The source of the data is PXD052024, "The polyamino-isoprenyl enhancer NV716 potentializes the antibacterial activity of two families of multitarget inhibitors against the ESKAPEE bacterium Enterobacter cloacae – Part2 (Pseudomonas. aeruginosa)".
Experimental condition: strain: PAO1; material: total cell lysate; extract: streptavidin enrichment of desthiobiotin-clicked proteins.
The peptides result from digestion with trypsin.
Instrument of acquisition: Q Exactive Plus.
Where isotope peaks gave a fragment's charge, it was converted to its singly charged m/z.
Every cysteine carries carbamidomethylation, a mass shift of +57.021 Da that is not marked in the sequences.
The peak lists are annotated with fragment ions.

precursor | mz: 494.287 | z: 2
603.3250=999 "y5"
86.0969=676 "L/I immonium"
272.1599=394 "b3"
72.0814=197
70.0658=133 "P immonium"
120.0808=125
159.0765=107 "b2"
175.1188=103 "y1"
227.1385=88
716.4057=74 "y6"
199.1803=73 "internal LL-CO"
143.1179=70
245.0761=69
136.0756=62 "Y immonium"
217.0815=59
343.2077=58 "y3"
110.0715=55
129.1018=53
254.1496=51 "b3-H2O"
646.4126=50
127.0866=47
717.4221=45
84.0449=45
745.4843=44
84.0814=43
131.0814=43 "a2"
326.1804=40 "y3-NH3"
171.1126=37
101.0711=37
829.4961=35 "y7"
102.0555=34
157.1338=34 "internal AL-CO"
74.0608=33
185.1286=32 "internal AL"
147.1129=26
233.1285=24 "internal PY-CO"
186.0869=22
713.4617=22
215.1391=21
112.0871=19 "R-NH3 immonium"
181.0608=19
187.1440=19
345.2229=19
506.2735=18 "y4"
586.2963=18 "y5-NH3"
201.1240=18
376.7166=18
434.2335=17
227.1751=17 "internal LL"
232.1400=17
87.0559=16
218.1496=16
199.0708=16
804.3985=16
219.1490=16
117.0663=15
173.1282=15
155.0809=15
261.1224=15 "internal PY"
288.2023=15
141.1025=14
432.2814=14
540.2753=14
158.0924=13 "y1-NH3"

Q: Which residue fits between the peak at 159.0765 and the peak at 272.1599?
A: Delta = 113.0834; match: leucine or isoleucine (L/I) (residue mass 113.0841).

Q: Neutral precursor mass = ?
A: Computed: 986.559 Da. Method: (m/z − 1.00728) × 2.

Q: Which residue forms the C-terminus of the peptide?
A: R, that is, arginine.

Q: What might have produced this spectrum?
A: SALLPYPAR
Confidence: 99%

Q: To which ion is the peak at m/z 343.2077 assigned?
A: The ion y3 accounts for m/z 343.2077: the last 3 residues (PAR), charge 1+.

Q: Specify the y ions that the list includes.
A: y1, y3, y4, y5, y6 and y7.

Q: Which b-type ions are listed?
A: b2 and b3.

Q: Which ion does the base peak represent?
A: The peak at m/z 603.3250 belongs to y5, i.e. the last 5 residues (PYPAR), charge 1+.